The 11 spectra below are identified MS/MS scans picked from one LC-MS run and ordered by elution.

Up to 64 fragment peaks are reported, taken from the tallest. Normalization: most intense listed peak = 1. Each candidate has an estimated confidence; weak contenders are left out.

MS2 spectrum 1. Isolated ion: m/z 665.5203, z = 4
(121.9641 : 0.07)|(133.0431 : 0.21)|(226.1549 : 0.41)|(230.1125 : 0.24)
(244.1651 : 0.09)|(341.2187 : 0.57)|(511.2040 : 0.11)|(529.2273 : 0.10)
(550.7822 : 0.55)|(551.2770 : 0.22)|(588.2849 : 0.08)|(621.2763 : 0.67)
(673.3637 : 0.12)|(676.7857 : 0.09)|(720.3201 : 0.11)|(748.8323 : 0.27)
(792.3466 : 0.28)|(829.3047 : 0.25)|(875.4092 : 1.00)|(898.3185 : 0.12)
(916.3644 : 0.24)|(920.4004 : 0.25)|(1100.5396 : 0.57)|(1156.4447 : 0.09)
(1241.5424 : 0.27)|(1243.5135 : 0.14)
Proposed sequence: VC[Carbamidomethyl]HNSC[Carbamidomethyl]ASC[Carbamidomethyl]SGPTPSHC[Carbamidomethyl]TAC[Carbamidomethyl]SPPK [90%]
Calculated monoisotopic mass: 2658.0502 Da | Protein match: Extracellular matrix organizing protein FRAS1 (FRAS1, Q86XX4)
Fragment annotation:
(121.9641 : 0.07) (?)|(133.0431 : 0.21) (C(cam) immonium)|(226.1549 : 0.41) (y2-H2O)|(230.1125 : 0.24) (?)
(244.1651 : 0.09) (y2)|(341.2187 : 0.57) (y3)|(511.2040 : 0.11) (b4)|(529.2273 : 0.10) (y9++)
(550.7822 : 0.55) (?)|(551.2770 : 0.22) (?)|(588.2849 : 0.08) (y5)|(621.2763 : 0.67) (y11++)
(673.3637 : 0.12) (?)|(676.7857 : 0.09) (?)|(720.3201 : 0.11) (y13++)|(748.8323 : 0.27) (y14++)
(792.3466 : 0.28) (y15++)|(829.3047 : 0.25) (b7)|(875.4092 : 1.00) (?)|(898.3185 : 0.12) (b8-H2O)
(916.3644 : 0.24) (?)|(920.4004 : 0.25) (y8)|(1100.5396 : 0.57) (?)|(1156.4447 : 0.09) (?)
(1241.5424 : 0.27) (y11)|(1243.5135 : 0.14) (?)

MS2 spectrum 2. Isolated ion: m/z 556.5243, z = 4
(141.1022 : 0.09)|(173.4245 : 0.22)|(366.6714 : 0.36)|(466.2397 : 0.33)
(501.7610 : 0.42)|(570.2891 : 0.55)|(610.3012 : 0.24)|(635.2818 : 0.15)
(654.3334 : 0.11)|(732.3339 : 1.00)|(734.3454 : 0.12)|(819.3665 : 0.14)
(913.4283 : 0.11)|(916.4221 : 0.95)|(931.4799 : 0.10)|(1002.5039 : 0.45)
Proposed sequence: HSASNLHALAHPAPSPGSC[Carbamidomethyl]SPK [90%]
Calculated monoisotopic mass: 2222.0651 Da | Protein match: mRNA decay activator protein ZFP36L2 (ZFP36L2, P47974)
Fragment annotation:
(141.1022 : 0.09) (?)|(173.4245 : 0.22) (?)|(366.6714 : 0.36) (y7++)|(466.2397 : 0.33) (b9++)
(501.7610 : 0.42) (b10++)|(570.2891 : 0.55) (b11++)|(610.3012 : 0.24) (b6)|(635.2818 : 0.15) (y6)
(654.3334 : 0.11) (b13++)|(732.3339 : 1.00) (y7)|(734.3454 : 0.12) (?)|(819.3665 : 0.14) (y8)
(913.4283 : 0.11) (?)|(916.4221 : 0.95) (y9)|(931.4799 : 0.10) (b9)|(1002.5039 : 0.45) (b10)

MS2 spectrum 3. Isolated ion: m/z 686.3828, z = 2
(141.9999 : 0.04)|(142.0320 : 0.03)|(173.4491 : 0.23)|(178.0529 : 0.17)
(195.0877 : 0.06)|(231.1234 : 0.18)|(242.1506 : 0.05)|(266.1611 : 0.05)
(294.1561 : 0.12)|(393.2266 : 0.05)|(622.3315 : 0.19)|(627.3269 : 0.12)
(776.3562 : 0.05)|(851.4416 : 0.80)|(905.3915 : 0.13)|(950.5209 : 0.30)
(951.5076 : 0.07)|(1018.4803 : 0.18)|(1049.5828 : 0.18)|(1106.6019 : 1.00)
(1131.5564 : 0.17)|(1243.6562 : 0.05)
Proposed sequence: KHGVVPLATYMR [90%]
Calculated monoisotopic mass: 1370.7493 Da | Protein match: Large ribosomal subunit protein eL21 (RPL21, P46778)
Fragment annotation:
(141.9999 : 0.04) (?)|(142.0320 : 0.03) (?)|(173.4491 : 0.23) (?)|(178.0529 : 0.17) (?)
(195.0877 : 0.06) (int(HG))|(231.1234 : 0.18) (?)|(242.1506 : 0.05) (?)|(266.1611 : 0.05) (b2)
(294.1561 : 0.12) (int(HGV))|(393.2266 : 0.05) (int(HGVV))|(622.3315 : 0.19) (y11++)|(627.3269 : 0.12) (?)
(776.3562 : 0.05) (?)|(851.4416 : 0.80) (y7)|(905.3915 : 0.13) (?)|(950.5209 : 0.30) (y8)
(951.5076 : 0.07) (?)|(1018.4803 : 0.18) (?)|(1049.5828 : 0.18) (y9)|(1106.6019 : 1.00) (y10)
(1131.5564 : 0.17) (?)|(1243.6562 : 0.05) (y11)

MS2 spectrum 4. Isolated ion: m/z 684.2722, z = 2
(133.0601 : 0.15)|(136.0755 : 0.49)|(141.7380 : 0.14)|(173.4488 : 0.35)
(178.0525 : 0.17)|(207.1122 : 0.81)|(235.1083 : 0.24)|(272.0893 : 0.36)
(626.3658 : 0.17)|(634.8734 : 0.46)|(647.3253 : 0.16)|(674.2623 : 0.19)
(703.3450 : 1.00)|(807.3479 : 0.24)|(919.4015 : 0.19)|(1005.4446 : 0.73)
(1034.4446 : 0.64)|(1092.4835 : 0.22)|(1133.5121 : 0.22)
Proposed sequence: DC[Carbamidomethyl]SPTC[Carbamidomethyl]WEQGK [90%]
Calculated monoisotopic mass: 1366.5282 Da | Protein match: Inactive tyrosine-protein kinase PRAG1 (PRAG1, Q86YV5)
Fragment annotation:
(133.0601 : 0.15) (?)|(136.0755 : 0.49) (?)|(141.7380 : 0.14) (?)|(173.4488 : 0.35) (?)
(178.0525 : 0.17) (?)|(207.1122 : 0.81) (?)|(235.1083 : 0.24) (?)|(272.0893 : 0.36) (?)
(626.3658 : 0.17) (?)|(634.8734 : 0.46) (?)|(647.3253 : 0.16) (y5)|(674.2623 : 0.19) (?)
(703.3450 : 1.00) (?)|(807.3479 : 0.24) (y6)|(919.4015 : 0.19) (?)|(1005.4446 : 0.73) (y8)
(1034.4446 : 0.64) (?)|(1092.4835 : 0.22) (y9)|(1133.5121 : 0.22) (?)

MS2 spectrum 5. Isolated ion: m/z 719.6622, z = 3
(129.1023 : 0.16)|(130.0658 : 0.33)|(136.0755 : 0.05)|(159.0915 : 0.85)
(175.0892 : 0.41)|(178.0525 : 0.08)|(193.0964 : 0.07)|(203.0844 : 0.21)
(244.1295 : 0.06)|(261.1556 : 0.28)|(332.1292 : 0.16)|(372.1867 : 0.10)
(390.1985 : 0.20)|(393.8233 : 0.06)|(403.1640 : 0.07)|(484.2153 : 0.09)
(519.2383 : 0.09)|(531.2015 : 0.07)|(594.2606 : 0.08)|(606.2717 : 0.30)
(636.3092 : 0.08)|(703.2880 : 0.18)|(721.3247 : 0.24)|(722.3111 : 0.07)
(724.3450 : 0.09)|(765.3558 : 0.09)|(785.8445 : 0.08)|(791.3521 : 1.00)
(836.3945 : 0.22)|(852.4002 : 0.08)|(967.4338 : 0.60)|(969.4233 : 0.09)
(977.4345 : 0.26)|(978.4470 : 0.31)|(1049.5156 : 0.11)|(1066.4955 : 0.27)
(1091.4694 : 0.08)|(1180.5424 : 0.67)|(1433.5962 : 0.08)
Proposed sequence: MAEALAHGADVNWANSEENK [99%]
Calculated monoisotopic mass: 2155.9593 Da | Protein match: Arf-GAP with coiled-coil, ANK repeat and PH domain-containing protein 2 (ACAP2, Q15057)
Fragment annotation:
(129.1023 : 0.16) (y1-H2O)|(130.0658 : 0.33) (?)|(136.0755 : 0.05) (?)|(159.0915 : 0.85) (W immonium)
(175.0892 : 0.41) (a2)|(178.0525 : 0.08) (?)|(193.0964 : 0.07) (?)|(203.0844 : 0.21) (b2)
(244.1295 : 0.06) (y2-NH3)|(261.1556 : 0.28) (y2)|(332.1292 : 0.16) (b3)|(372.1867 : 0.10) (y3-H2O)
(390.1985 : 0.20) (y3)|(393.8233 : 0.06) (?)|(403.1640 : 0.07) (b4)|(484.2153 : 0.09) (b10++)
(519.2383 : 0.09) (y4)|(531.2015 : 0.07) (?)|(594.2606 : 0.08) (?)|(606.2717 : 0.30) (y5)
(636.3092 : 0.08) (?)|(703.2880 : 0.18) (y6-NH3)|(721.3247 : 0.24) (?)|(722.3111 : 0.07) (?)
(724.3450 : 0.09) (b7)|(765.3558 : 0.09) (?)|(785.8445 : 0.08) (y14++)|(791.3521 : 1.00) (y7)
(836.3945 : 0.22) (?)|(852.4002 : 0.08) (b9)|(967.4338 : 0.60) (b10)|(969.4233 : 0.09) (y18-NH3++)
(977.4345 : 0.26) (y8)|(978.4470 : 0.31) (?)|(1049.5156 : 0.11) (?)|(1066.4955 : 0.27) (b11)
(1091.4694 : 0.08) (y9)|(1180.5424 : 0.67) (b12)|(1433.5962 : 0.08) (?)

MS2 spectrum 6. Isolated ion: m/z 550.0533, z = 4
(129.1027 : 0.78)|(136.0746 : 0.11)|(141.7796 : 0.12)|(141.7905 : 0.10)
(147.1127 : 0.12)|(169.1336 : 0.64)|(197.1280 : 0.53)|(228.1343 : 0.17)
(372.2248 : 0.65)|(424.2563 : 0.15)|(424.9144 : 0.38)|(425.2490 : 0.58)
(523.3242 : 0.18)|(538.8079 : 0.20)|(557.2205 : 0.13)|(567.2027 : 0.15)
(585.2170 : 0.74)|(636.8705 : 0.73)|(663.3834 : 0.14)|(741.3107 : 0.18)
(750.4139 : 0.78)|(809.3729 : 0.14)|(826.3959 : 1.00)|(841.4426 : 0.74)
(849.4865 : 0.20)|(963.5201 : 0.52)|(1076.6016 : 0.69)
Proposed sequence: LKPDEGGEVPVLNVSYKPQK [90%]
Calculated monoisotopic mass: 2196.1790 Da | Protein match: ATP-binding cassette sub-family E member 1 (ABCE1, P61221)
Fragment annotation:
(129.1027 : 0.78) (y1-H2O)|(136.0746 : 0.11) (Y immonium)|(141.7796 : 0.12) (?)|(141.7905 : 0.10) (?)
(147.1127 : 0.12) (y1)|(169.1336 : 0.64) (int(VP-CO))|(197.1280 : 0.53) (int(VP))|(228.1343 : 0.17) (int(LN))
(372.2248 : 0.65) (y3)|(424.2563 : 0.15) (int(PVLN))|(424.9144 : 0.38) (y11+++)|(425.2490 : 0.58) (y7++)
(523.3242 : 0.18) (int(PVLNV))|(538.8079 : 0.20) (y9++)|(557.2205 : 0.13) (?)|(567.2027 : 0.15) (?)
(585.2170 : 0.74) (int(PDEGGE))|(636.8705 : 0.73) (y11++)|(663.3834 : 0.14) (y5)|(741.3107 : 0.18) (?)
(750.4139 : 0.78) (y6)|(809.3729 : 0.14) (b8-NH3)|(826.3959 : 1.00) (b8)|(841.4426 : 0.74) (?)
(849.4865 : 0.20) (y7)|(963.5201 : 0.52) (y8)|(1076.6016 : 0.69) (y9)

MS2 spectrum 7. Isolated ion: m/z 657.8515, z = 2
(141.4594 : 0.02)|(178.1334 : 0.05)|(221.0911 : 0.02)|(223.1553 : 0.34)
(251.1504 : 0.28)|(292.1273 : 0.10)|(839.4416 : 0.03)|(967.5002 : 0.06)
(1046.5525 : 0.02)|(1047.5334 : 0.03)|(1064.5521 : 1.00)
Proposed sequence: HLPGAFFLGAER [90%]
Calculated monoisotopic mass: 1313.6881 Da | Protein match: Zinc finger CCHC domain-containing protein 3 (ZCCHC3, Q9NUD5)
Fragment annotation:
(141.4594 : 0.02) (?)|(178.1334 : 0.05) (?)|(221.0911 : 0.02) (?)|(223.1553 : 0.34) (a2)
(251.1504 : 0.28) (b2)|(292.1273 : 0.10) (?)|(839.4416 : 0.03) (y7)|(967.5002 : 0.06) (y9)
(1046.5525 : 0.02) (y10-H2O)|(1047.5334 : 0.03) (y10-NH3)|(1064.5521 : 1.00) (y10)

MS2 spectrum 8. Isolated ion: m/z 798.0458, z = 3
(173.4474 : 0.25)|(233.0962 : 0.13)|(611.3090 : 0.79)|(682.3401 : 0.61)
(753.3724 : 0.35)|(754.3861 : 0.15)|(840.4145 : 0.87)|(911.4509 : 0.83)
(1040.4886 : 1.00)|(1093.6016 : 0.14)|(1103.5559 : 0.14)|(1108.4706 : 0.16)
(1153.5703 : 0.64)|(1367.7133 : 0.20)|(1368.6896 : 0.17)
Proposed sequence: MTGGGFGGC[Carbamidomethyl]TVTLLEASAAPHAMR [90%]
Calculated monoisotopic mass: 2391.1134 Da | Protein match: Galactokinase (GALK1, P51570)
Fragment annotation:
(173.4474 : 0.25) (?)|(233.0962 : 0.13) (b2)|(611.3090 : 0.79) (y5)|(682.3401 : 0.61) (y6)
(753.3724 : 0.35) (y7)|(754.3861 : 0.15) (?)|(840.4145 : 0.87) (y8)|(911.4509 : 0.83) (y9)
(1040.4886 : 1.00) (y10)|(1093.6016 : 0.14) (?)|(1103.5559 : 0.14) (?)|(1108.4706 : 0.16) (b12-H2O)
(1153.5703 : 0.64) (y11)|(1367.7133 : 0.20) (y13)|(1368.6896 : 0.17) (?)

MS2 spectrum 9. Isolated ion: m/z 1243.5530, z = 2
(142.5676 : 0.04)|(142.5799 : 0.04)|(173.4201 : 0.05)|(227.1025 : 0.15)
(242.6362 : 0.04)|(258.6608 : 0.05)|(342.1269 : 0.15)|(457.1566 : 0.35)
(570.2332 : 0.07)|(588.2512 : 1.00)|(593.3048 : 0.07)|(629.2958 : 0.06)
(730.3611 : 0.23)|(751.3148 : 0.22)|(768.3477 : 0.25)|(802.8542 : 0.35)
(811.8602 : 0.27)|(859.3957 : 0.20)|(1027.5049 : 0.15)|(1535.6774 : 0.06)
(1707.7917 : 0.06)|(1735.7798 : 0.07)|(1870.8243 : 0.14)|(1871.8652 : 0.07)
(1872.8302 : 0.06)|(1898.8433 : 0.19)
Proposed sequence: [Gln->pyro-Glu]-QVRPEHPAETEYDSLYPEDDL [90%]
Calculated monoisotopic mass: 2485.0921 Da | Protein match: Fibrinogen gamma chain (FGG, P02679)
Fragment annotation:
(142.5676 : 0.04) (?)|(142.5799 : 0.04) (?)|(173.4201 : 0.05) (?)|(227.1025 : 0.15) (int(PE))
(242.6362 : 0.04) (?)|(258.6608 : 0.05) (?)|(342.1269 : 0.15) (int(PED))|(457.1566 : 0.35) (int(PEDD))
(570.2332 : 0.07) (y5-H2O)|(588.2512 : 1.00) (y5)|(593.3048 : 0.07) (b5)|(629.2958 : 0.06) (b11++)
(730.3611 : 0.23) (b6)|(751.3148 : 0.22) (y6)|(768.3477 : 0.25) (b13++)|(802.8542 : 0.35) (b14-H2O++)
(811.8602 : 0.27) (b14++)|(859.3957 : 0.20) (b15-H2O++)|(1027.5049 : 0.15) (b9)|(1535.6774 : 0.06) (b13)
(1707.7917 : 0.06) (a15)|(1735.7798 : 0.07) (b15)|(1870.8243 : 0.14) (?)|(1871.8652 : 0.07) (?)
(1872.8302 : 0.06) (?)|(1898.8433 : 0.19) (b16)

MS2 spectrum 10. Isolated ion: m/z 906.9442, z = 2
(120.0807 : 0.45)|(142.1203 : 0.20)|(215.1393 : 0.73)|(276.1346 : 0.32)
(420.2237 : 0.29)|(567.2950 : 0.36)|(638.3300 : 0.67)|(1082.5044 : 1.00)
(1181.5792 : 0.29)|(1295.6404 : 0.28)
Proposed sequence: EIFQNVDDTLAFWSK [90%]
Calculated monoisotopic mass: 1811.8730 Da | Protein match: Vitamin K-dependent protein C (PROC, P04070)
Fragment annotation:
(120.0807 : 0.45) (F immonium)|(142.1203 : 0.20) (?)|(215.1393 : 0.73) (a2)|(276.1346 : 0.32) (int(FQ))
(420.2237 : 0.29) (y3)|(567.2950 : 0.36) (y4)|(638.3300 : 0.67) (y5)|(1082.5044 : 1.00) (y9)
(1181.5792 : 0.29) (y10)|(1295.6404 : 0.28) (y11)

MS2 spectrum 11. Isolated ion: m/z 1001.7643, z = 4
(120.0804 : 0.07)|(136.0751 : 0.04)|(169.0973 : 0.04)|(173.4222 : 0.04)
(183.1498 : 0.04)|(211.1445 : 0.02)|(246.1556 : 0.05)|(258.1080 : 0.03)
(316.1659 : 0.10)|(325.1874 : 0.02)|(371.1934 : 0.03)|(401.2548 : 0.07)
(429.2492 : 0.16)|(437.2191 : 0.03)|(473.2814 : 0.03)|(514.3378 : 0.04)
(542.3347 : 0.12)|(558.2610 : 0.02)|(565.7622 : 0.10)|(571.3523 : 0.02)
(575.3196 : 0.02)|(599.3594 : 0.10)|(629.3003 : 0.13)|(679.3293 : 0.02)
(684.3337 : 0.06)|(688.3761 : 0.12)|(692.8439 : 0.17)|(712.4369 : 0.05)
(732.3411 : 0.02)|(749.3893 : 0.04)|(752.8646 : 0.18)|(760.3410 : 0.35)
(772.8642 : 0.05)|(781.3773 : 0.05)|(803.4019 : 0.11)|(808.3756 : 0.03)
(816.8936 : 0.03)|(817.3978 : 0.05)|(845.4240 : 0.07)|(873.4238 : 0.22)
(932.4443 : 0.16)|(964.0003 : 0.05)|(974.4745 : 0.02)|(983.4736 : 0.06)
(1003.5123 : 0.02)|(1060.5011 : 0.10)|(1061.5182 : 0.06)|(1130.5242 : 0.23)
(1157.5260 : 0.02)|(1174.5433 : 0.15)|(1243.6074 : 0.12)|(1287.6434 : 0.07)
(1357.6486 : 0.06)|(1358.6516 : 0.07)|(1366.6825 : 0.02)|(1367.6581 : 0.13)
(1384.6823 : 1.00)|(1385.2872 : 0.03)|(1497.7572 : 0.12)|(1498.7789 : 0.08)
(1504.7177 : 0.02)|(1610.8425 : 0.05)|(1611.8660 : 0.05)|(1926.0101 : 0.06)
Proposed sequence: RNSEAAMLQELNFGAYLGLPAFLLPLNQEDNTNLAR [99%]
Calculated monoisotopic mass: 4003.0262 Da | Protein match: Protein arginine N-methyltransferase 5 (PRMT5, O14744)
Fragment annotation:
(120.0804 : 0.07) (F immonium)|(136.0751 : 0.04) (Y immonium)|(169.0973 : 0.04) (int(PA))|(173.4222 : 0.04) (?)
(183.1498 : 0.04) (int(LP-CO))|(211.1445 : 0.02) (int(LP))|(246.1556 : 0.05) (y2)|(258.1080 : 0.03) (int(QE))
(316.1659 : 0.10) (int(AML))|(325.1874 : 0.02) (int(PLN))|(371.1934 : 0.03) (int(LQE))|(401.2548 : 0.07) (?)
(429.2492 : 0.16) (int(LPAF))|(437.2191 : 0.03) (b8++)|(473.2814 : 0.03) (y4)|(514.3378 : 0.04) (?)
(542.3347 : 0.12) (int(PAFLL))|(558.2610 : 0.02) (b5)|(565.7622 : 0.10) (b10++)|(571.3523 : 0.02) (?)
(575.3196 : 0.02) (?)|(599.3594 : 0.10) (?)|(629.3003 : 0.13) (b6)|(679.3293 : 0.02) (b12++)
(684.3337 : 0.06) (y12-NH3++)|(688.3761 : 0.12) (y6)|(692.8439 : 0.17) (y12++)|(712.4369 : 0.05) (?)
(732.3411 : 0.02) (a7)|(749.3893 : 0.04) (y13++)|(752.8646 : 0.18) (b13++)|(760.3410 : 0.35) (b7)
(772.8642 : 0.05) (b14-NH3++)|(781.3773 : 0.05) (b14++)|(803.4019 : 0.11) (y7)|(808.3756 : 0.03) (b15-NH3++)
(816.8936 : 0.03) (b15++)|(817.3978 : 0.05) (b15++ 13C)|(845.4240 : 0.07) (a8)|(873.4238 : 0.22) (b8)
(932.4443 : 0.16) (y8)|(964.0003 : 0.05) (?)|(974.4745 : 0.02) (b18-H2O++)|(983.4736 : 0.06) (b18++)
(1003.5123 : 0.02) (?)|(1060.5011 : 0.10) (y9)|(1061.5182 : 0.06) (?)|(1130.5242 : 0.23) (b10)
(1157.5260 : 0.02) (y10-NH3)|(1174.5433 : 0.15) (y10)|(1243.6074 : 0.12) (b11)|(1287.6434 : 0.07) (?)
(1357.6486 : 0.06) (b12)|(1358.6516 : 0.07) (b12 13C)|(1366.6825 : 0.02) (y12-H2O)|(1367.6581 : 0.13) (y12-NH3)
(1384.6823 : 1.00) (y12)|(1385.2872 : 0.03) (?)|(1497.7572 : 0.12) (y13)|(1498.7789 : 0.08) (?)
(1504.7177 : 0.02) (b13)|(1610.8425 : 0.05) (y14)|(1611.8660 : 0.05) (?)|(1926.0101 : 0.06) (y17)

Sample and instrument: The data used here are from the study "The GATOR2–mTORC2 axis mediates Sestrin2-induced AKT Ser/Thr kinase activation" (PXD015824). Taxonomy: Homo sapiens. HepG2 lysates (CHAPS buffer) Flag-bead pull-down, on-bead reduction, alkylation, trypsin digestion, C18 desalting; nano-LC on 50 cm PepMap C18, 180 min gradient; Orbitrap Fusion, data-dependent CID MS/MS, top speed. Experimental condition: strain: HepG2; material: cell lysate; extract: anti-Flag pull-down; time: 24 h after adenovirus. Cleaved with trypsin. Instrument = Orbitrap Fusion; fragmentation = HCD.